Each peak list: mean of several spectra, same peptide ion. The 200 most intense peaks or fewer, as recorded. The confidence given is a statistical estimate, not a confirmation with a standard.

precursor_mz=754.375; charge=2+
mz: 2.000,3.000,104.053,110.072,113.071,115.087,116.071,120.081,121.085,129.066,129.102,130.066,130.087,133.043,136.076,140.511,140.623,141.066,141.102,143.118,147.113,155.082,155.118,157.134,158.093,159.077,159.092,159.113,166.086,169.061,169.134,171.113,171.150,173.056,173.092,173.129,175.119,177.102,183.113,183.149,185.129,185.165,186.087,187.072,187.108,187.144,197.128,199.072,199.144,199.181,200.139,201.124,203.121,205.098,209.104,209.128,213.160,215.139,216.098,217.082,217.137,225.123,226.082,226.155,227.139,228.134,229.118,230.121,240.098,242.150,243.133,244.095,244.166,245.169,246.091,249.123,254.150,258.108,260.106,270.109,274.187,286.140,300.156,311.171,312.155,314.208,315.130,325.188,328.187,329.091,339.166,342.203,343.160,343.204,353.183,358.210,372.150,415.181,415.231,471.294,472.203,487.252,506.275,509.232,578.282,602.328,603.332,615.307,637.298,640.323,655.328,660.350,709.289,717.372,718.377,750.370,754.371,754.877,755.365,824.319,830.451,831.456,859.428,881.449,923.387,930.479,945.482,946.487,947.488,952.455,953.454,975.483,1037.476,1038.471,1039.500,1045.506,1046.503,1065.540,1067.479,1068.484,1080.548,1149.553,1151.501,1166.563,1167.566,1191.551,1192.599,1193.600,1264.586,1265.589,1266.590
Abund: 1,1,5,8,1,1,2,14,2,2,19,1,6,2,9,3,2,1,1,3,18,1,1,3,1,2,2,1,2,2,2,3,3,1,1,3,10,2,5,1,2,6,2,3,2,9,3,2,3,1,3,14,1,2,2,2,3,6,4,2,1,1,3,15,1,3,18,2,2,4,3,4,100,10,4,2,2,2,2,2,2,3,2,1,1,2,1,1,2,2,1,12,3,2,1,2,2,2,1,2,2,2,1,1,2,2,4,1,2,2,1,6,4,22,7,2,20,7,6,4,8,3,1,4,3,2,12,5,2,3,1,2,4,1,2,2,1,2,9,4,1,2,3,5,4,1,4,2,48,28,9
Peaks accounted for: {"147.113": "y1+ +K", "244.166": "y2+ +P", "487.252": "y5+ +GAD", "615.307": "y6+ +Q", "859.428": "y8+ +MI", "930.479": "y9+ +A", "1067.479": "y10+ +D(+21.98)", "640.323": "y12++ +LV", "229.118": "b2+ +LD", "342.203": "b3+ +L", "578.282": "b5+ +VD(+21.98)", "1149.553": "b11+", "1264.586": "b12+ +D", "129.102": "y1-H2O+", "130.087": "y1-NH3+", "226.155": "y2-H2O+", "227.139": "y2-NH3+", "201.124": "a2+", "314.208": "a3+", "754.371": "precursor++", "129.066": "internal GA", "158.093": "internal QG-CO", "159.077": "internal AD-CO", "185.165": "internal LV-CO", "186.087": "internal QG", "187.072": "internal AD", "213.160": "internal LV", "242.150": "internal IQ", "244.095": "internal GAD", "328.187": "internal DLV", "372.150": "internal QGAD", "104.053": "Imm-M", "230.121": "b2+ M+1", "245.169": "y2+ M+1", "343.204": "b3+ M+1", "754.877": "precursor++ M+1", "1068.484": "y10+ M+1", "1265.589": "b12+ M+1", "1266.590": "b12+ M+2"}
Best candidate: LDLVDAMIQGADPK + a sodium ion in place of a proton (+21.982 Da) (site open) - 99%

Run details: Sampled organism(s): Escherichia coli. The data were collected using HCD fragmentation.